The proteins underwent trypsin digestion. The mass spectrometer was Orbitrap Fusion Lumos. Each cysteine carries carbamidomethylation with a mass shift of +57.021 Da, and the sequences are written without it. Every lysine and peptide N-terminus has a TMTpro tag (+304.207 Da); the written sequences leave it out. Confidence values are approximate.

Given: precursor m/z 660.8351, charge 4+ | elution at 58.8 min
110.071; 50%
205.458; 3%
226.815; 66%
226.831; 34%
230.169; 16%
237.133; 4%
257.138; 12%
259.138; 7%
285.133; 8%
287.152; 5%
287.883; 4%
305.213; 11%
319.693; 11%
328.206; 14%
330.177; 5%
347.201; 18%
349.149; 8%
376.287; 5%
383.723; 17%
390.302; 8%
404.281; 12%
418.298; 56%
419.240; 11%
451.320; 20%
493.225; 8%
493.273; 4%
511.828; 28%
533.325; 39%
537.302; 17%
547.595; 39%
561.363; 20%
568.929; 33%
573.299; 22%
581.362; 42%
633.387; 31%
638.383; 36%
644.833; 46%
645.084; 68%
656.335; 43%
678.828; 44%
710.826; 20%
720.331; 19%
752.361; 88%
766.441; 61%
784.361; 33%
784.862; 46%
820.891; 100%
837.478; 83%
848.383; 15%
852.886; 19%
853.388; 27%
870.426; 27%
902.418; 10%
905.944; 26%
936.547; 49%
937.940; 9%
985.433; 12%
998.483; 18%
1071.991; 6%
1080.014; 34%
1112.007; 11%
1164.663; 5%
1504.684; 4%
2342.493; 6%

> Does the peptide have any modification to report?
Yes; oxidation on M15.

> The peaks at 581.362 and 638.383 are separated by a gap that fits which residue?
The spacing comes out at 57.021. That corresponds to glycine (G), residue mass 57.021.

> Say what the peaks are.
y3 +ATR (347.201), y5 +PE (573.299), y5++ (287.152), y6 +M[Oxidation] (720.331), y12++ (710.826), y13++ +F (784.361), y14++ +H (852.886), y14+++ (568.929), y15++ +V (902.418), y16++ +A (937.940), y19++ +YGQ (1112.007), b1 +I (418.298), b2 +Y (581.362), b3 +G (638.383), b4 +Q (766.441), b5 +A (837.478), b6 +V (936.547), b7++ +H (537.302), y2-NH3 (259.138), y3-NH3 (330.177), y12-CH4SO++ (678.828), y13-CH4SO++ (752.361), y14-CH4SO++ (820.891), y15-CH4SO++ (870.426), y16-CH4SO++ (905.944), y19-CH4SO++ (1080.014), a1 (390.302), parent-CH4SO++++ (644.833), parent-H2O++++ (656.335), internal YGQ (349.149), imm. H (110.071), tag ion (305.213), parent-CH4SO++++ M+1 (645.084), y13++ M+1 (784.862), y14++ M+1 (853.388)

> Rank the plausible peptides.
IYGQAVHFVNTRDDM[Oxidation]PEATR, probability 99%

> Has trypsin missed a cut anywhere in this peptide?
1 skipped, after R12.

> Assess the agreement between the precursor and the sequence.
The theoretical m/z is 660.8344, which gives an error of +1.0 ppm.

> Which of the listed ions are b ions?
b1, b2, b3, b4, b5, b6 and b7.

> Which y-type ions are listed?
y3, y5, y6, y12, y13, y14, y15, y16 and y19.